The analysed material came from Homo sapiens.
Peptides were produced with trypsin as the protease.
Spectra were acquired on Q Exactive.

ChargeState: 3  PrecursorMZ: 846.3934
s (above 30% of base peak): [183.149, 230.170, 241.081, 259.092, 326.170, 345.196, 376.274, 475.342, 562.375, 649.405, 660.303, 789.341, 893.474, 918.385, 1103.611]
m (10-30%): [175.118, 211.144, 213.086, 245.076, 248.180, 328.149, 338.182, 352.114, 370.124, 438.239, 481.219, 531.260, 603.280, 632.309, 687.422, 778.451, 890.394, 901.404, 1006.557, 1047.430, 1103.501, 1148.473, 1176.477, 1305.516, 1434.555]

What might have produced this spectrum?
1. [TMT6plex]-DGEEEEEEEEPLDESSVK[TMT6plex] | almost certain

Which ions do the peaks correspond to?
183.149 [PL-CO internal]; 211.144 [PL internal]; 230.170 [intact tag]; 241.081 [EE-H2O internal]; 245.076 [DE internal]; 259.092 [EE internal]; 326.170 [PLD internal]; 345.196 [b1+]; 376.274 [y1+]; 438.239 [y6-H2O++]; 475.342 [y2+]; 531.260 [b3+]; 562.375 [y3+]; 632.309 [a4+]; 649.405 [y4+]; 660.303 [b4+]; 778.451 [y5+]; 789.341 [b5+]; 890.394 [a6+]; 893.474 [y6+]; 918.385 [b6+]; 1006.557 [y7+]; 1047.430 [b7+]; 1103.611 [y8+]; 1148.473 [a8+]; 1176.477 [b8+]; 1305.516 [b9+]; 1434.555 [b10+]

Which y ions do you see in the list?
y1, y2, y3, y4, y5, y6, y7 and y8.